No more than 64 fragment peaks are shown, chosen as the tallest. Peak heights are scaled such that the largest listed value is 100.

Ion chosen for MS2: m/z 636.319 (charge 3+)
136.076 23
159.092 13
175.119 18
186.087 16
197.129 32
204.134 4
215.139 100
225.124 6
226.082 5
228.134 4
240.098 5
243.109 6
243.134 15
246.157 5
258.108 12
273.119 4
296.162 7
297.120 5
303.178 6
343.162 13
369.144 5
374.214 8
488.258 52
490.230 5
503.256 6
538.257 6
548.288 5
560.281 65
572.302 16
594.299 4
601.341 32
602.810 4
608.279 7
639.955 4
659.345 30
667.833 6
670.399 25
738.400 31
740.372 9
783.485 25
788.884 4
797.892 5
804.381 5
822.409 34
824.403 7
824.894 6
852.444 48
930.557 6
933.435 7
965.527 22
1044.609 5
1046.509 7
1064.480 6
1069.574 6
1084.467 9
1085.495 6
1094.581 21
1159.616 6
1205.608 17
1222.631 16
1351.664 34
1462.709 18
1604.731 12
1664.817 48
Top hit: EIANQEQELNHINAQR, 0.99
Modified residues: none | Molecular formula: C78H127N27O29 | Theoretical neutral mass: 1905.9293 Da | Explained intensity: 55% | Bonds covered: 12 of 15 | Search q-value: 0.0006 | From protein: Uncharacterized protein (GSPATT00034185001, A0C1P1) | Location: 162-177 | Organism: Paramecium tetraurelia | Order not shown by the fragments: E1-I2, A3-N4, Q7-E8
Matched peaks:
y1 175.119
y2 303.178
y3 374.214
y4 488.258
y5 601.341
y6 738.400
y7 852.444
y8 965.527
y10 1222.631
y11 1351.664
y12++ 740.372
y14 1664.817
b2 243.134
y10-NH3 1205.608
y10-H2O++ 602.810
y12-NH3 1462.709
y13-NH3++ 788.884
y14-NH3++ 824.403
b2-H2O 225.124
b3-H2O 296.162
b5-H2O 538.257
a2 215.139
int. AN 186.087
int. LN 228.134
int. QE-H2O 240.098
int. NQ 243.109
int. QE 258.108

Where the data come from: The sample was sourced from Paramecium tetraurelia. The digesting enzyme was trypsin. Data acquired on timsTOF Pro 2.